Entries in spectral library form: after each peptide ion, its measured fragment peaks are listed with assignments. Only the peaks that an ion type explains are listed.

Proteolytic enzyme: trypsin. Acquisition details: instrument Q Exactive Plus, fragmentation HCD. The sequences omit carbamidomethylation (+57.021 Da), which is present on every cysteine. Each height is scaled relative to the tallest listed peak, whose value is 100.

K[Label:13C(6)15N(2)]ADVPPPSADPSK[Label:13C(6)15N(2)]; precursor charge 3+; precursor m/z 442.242
- mz=155.1273 int=15 (y1)
- mz=305.1693 int=14 (b3-H2O)
- mz=339.2129 int=88 (y3)
- mz=371.1563 int=12 (internal-PSAD)
- mz=422.2484 int=100 (b4)
- mz=519.3008 int=21 (b5)
- mz=612.3168 int=15 (y6)
- mz=709.3635 int=19 (y7)
Assignment confidence: 99%

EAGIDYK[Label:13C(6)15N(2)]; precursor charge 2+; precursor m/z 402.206
- mz=84.0450 int=21 (imm(E-H2O))
- mz=86.0971 int=100 (imm(L/I))
- mz=88.0401 int=3 (imm(D))
- mz=102.0556 int=15 (a1)
- mz=136.0760 int=13 (imm(Y))
- mz=137.1167 int=21 (y1-H2O)
- mz=155.1270 int=37 (y1)
- mz=173.0927 int=13 (a2)
- mz=183.0766 int=24 (b2-H2O)
- mz=201.0869 int=3 (b2)
- mz=286.1404 int=13 (internal-GID)
- mz=318.1903 int=36 (y2)
- mz=433.2159 int=21 (y3)
- mz=603.3239 int=14 (y5)
Assignment confidence: 95%